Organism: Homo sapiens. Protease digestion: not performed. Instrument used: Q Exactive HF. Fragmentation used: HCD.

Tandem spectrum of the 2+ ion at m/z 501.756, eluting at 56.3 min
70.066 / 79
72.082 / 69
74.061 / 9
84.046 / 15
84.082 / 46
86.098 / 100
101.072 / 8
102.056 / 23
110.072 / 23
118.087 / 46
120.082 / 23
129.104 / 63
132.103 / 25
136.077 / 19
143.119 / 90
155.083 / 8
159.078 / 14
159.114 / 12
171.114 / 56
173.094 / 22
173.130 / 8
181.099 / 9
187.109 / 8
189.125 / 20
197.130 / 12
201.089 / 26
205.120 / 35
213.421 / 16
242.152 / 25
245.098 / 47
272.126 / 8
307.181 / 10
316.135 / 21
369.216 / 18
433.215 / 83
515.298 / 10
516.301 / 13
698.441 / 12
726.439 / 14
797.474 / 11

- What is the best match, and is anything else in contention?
  1. GLAEAQPM(ox)AV: 99%

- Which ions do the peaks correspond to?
    86.10 immonium L/I
  143.12 a2
  433.22 y4
  70.07 immonium P
  72.08 immonium V
  171.11 b2
  245.10 PM(ox) internal
  118.09 y1
  201.09 AE internal
  242.15 b3
  102.06 immonium E
  173.09 AE-CO internal
  316.14 PM(ox)A internal
  189.13 y2
  369.22 y4-CH4SO
  84.05 immonium E-H2O
  272.13 AEA internal
  101.07 immonium Q

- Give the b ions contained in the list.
  b2 and b3.

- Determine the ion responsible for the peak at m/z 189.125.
  The peak at m/z 189.125 comes from y2, that is, the last 2 residues (AV), charge 1+.